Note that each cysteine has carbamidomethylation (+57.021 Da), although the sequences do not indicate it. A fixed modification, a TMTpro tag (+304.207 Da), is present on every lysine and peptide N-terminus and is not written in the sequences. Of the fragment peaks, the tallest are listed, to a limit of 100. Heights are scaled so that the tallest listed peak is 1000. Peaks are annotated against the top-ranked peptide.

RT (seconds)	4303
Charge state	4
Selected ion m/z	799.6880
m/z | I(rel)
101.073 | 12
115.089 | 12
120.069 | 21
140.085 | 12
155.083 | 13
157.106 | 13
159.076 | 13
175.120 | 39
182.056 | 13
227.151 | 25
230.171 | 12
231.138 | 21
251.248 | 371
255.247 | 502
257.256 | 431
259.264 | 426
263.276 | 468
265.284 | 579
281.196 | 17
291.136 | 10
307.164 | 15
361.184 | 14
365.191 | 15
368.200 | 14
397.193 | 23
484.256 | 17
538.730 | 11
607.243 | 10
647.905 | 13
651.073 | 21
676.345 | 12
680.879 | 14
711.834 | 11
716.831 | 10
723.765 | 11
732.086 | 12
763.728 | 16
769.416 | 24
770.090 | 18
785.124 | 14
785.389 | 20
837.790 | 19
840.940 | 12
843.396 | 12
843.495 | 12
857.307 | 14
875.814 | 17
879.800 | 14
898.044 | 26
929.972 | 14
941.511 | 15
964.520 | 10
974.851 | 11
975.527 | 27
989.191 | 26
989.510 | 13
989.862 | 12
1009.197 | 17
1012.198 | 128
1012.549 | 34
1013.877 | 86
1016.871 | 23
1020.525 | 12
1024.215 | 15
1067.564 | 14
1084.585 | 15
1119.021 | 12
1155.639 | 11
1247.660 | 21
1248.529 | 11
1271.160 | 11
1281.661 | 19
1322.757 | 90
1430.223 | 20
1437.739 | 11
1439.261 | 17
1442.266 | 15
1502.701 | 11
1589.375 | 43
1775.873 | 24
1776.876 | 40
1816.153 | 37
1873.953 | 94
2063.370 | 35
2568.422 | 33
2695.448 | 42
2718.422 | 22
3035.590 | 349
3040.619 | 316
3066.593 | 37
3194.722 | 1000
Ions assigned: 157.106 is y1-H2O, 175.120 is y1, 769.416 is y15+++, 974.851 is b19+++, 1776.876 is y13, 1873.953 is y14
Candidates, best first:
1) ATQVGEKPPKDESASEEPEVR (very likely)
Modifications: only the fixed ones
Monoisotopic mass: 3194.7241 Da
Matched intensity: 4%
Backbone bonds with an ion: 5 of 20
Precursor neutral mass: 3194.723 Da
Stretches of unproven order: A1-E6, P9-E19

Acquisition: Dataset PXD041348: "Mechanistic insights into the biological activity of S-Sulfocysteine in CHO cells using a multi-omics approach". Sample source (organism): Cricetulus griseus. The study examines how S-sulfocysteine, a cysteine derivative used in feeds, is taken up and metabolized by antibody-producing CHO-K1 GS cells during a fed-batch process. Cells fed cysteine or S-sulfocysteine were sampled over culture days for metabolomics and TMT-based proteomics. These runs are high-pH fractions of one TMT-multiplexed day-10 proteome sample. Peptides were produced with trypsin as the protease. These spectra were measured on timsTOF Pro.